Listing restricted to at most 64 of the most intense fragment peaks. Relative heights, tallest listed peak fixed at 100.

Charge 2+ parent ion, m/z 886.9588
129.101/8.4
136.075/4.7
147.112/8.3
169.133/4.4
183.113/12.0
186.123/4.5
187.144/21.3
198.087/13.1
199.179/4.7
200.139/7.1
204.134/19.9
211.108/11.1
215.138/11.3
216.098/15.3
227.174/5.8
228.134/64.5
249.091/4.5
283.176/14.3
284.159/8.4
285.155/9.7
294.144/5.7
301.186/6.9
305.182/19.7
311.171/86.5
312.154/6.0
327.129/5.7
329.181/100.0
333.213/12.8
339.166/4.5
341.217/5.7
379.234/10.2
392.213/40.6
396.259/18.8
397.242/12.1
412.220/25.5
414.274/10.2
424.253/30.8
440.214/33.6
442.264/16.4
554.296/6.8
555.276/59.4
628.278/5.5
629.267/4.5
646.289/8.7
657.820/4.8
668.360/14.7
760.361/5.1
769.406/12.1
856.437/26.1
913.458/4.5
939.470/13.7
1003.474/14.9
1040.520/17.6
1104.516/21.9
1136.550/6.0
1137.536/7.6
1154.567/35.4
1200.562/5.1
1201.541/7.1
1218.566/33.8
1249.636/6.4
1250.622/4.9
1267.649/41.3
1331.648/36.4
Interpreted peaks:
* 129.10 = y1-H2O
* 136.08 = immonium Y
* 147.11 = y1
* 186.12 = y2-H2O
* 187.14 = internal TI-CO
* 198.09 = internal NT-H2O
* 199.18 = internal IL-CO
* 200.14 = a2
* 204.13 = y2
* 211.11 = b2-NH3
* 215.14 = internal TI
* 216.10 = internal NT
* 227.17 = internal IL
* 228.13 = b2
* 249.09 = internal TM[Oxidation]
* 301.19 = a3
* 305.18 = y3
* 311.17 = b3-H2O
* 312.15 = b3-NH3
* 329.18 = b3
* 341.22 = internal ILN
* 392.21 = y4
* 424.25 = b4-H2O
* 442.26 = b4
* 555.28 = y5
* 657.82 = y12-NH3++
* 668.36 = y6
* 769.41 = y7
* 856.44 = y8
* 939.47 = y9-CH4SO
* 1003.47 = y9
* 1040.52 = y10-CH4SO
* 1104.52 = y10
* 1154.57 = y11-CH4SO
* 1200.56 = y11-H2O
* 1201.54 = y11-NH3
* 1218.57 = y11
* 1267.65 = y12-CH4SO
* 1331.65 = y12
Match: LNTILNTM[Oxidation]STIYSTGK
ID confidence: 0.99
Also possible: -
Formula: C76H129N19O27S
Precursor mass error: +0.3 ppm
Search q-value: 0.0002
Order not shown by the fragments: L1-N2

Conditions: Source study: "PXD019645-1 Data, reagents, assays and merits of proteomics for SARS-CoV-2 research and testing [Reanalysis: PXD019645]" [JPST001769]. enzyme=trypsin. The measurements were made on Orbitrap Fusion Lumos.